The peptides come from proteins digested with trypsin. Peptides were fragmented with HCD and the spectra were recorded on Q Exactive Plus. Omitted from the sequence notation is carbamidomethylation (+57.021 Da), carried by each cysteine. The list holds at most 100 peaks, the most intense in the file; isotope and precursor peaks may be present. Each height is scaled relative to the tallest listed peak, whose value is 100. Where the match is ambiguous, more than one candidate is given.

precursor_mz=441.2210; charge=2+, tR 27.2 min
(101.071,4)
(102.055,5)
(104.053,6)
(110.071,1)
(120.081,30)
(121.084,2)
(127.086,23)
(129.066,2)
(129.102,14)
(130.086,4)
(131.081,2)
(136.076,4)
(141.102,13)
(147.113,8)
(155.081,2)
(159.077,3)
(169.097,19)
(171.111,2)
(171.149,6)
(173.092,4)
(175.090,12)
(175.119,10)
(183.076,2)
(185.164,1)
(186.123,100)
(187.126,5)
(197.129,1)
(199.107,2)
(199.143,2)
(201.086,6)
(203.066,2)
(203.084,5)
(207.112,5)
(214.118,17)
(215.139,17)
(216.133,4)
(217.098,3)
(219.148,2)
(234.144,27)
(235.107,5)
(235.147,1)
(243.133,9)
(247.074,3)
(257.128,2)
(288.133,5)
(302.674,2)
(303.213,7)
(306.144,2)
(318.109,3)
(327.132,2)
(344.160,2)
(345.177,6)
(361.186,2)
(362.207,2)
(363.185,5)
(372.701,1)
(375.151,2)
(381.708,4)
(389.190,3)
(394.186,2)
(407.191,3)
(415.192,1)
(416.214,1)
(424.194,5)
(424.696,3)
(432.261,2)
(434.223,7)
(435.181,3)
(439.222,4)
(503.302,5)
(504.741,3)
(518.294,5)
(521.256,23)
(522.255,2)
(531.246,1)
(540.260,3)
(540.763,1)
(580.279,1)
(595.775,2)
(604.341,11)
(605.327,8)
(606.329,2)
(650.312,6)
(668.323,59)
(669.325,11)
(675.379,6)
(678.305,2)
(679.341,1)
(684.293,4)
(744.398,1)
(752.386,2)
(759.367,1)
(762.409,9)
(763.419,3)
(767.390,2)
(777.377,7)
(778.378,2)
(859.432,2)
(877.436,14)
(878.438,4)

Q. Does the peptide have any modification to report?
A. No.

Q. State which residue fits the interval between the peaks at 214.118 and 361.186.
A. The observed gap, 147.068, agrees with the residue mass of phenylalanine (F), 147.068.

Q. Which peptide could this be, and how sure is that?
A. NVFSAESK
Assignment confidence: 99%

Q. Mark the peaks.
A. 147.113: y1; 234.144: y2; 363.185: y3; 434.223: y4; 521.256: y5; 668.323: y6; 767.390: y7; 214.118: b2; 361.186: b3; 129.102: y1-18; 130.086: y1-17; 216.133: y2-18; 345.177: y3-18; 416.214: y4-18; 650.312: y6-18; 344.160: b3-17; 186.123: a2; 131.081: internal SA-28; 159.077: internal SA; 173.092: internal AE-28; 183.076: internal AE-18; 201.086: internal AE; 207.112: internal FS-28; 217.098: internal FS-18; 235.107: internal FS; 288.133: internal FSA-18; 306.144: internal FSA; 375.151: internal SAES; 102.055: Imm-E; 120.081: Imm-F; 121.084: Imm-F+i; 187.126: a2+i; 235.147: y2+i; 522.255: y5+i; 669.325: y6+i